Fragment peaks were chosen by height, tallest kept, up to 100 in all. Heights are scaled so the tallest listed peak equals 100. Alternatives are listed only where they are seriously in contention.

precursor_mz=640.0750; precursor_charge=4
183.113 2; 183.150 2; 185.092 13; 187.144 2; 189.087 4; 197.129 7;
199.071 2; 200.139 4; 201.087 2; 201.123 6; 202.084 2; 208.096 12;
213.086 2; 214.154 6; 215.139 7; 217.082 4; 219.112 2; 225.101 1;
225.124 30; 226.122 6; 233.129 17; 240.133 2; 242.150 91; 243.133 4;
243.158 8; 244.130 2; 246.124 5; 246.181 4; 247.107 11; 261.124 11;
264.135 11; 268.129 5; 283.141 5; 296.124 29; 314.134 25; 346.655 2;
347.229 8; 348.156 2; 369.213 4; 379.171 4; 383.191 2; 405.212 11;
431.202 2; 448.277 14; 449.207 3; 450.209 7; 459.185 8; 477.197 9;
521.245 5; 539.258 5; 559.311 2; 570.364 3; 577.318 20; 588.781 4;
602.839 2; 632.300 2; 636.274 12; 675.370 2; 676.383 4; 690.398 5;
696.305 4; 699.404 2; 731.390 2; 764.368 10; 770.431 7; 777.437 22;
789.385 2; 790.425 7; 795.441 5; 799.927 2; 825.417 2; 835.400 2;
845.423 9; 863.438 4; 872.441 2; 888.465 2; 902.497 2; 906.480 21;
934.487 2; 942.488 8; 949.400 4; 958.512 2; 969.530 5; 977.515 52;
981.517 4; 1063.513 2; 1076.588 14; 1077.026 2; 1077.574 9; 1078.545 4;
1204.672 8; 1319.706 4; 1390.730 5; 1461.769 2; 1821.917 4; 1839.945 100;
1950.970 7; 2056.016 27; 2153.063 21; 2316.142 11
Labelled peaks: 183.113 -> int(SL-H2O), 185.092 -> int(PS), 189.087 -> int(TS), 199.071 -> int(SE-H2O), 201.087 -> int(AE), 201.123 -> int(SL), 214.154 -> a2+, 215.139 -> int(LE-CO), 217.082 -> int(SE), 225.124 -> b2-NH3+, 233.129 -> int(YP-CO), 242.150 -> b2+, 243.133 -> int(LE), 244.130 -> int(DK), 261.124 -> int(YP), 296.124 -> int(PSE-H2O), 314.134 -> int(PSE), 347.229 -> y3+, 348.156 -> int(YPS), 379.171 -> int(PGSH), 405.212 -> b3+, 448.277 -> y4+, 450.209 -> int(PGSHA), 477.197 -> int(YPSE), 521.245 -> int(PGSHAA), 559.311 -> y5-H2O+, 577.318 -> y5+, 602.839 -> y11++, 690.398 -> y6+, 731.390 -> y14++, 777.437 -> y7+, 799.927 -> y15++, 863.438 -> y17-NH3++, 888.465 -> y8-H2O+, 906.480 -> y8+, 977.515 -> y9+, 1076.588 -> y10+, 1077.026 -> y21++, 1204.672 -> y11+, 1319.706 -> y12+, 1390.730 -> y13+, 1461.769 -> y14+, 1821.917 -> y18-H2O+, 1839.945 -> y18+, 1950.970 -> y19-H2O+, 2056.016 -> y20+, 2153.063 -> y21+, 2316.142 -> y22+
Candidates, best first:
#1 IQYPSEPGSHAADKVAESLETSLK [secure, 99%]
Modified residues: none
Calculated mass: 2556.2708 Da
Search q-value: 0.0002
Neutral mass: 2556.271 Da
Residues whose order the peaks leave open: I1-Q2, S5-E6, P7-S9, S22-K24

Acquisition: Derived from Verticillium dahliae JR2. Mycelium grown 5 days in potato dextrose medium; protein extraction, GFP-Trap agarose pull-down, chloroform-methanol extraction, trypsin digest with RapiGest, StageTip cleanup; nanoLC-MS/MS on Q Exactive HF (HCD), MaxQuant/Perseus label-free analysis. Experimental condition: strain: JR2; material: mycelium; medium: potato dextrose medium; time: 5 days growth; extract: GFP-Trap pull-down eluate. Protease: trypsin. MS/MS acquired on Q Exactive HF. Fragments with a clear isotope pattern were recalculated as singly charged ions.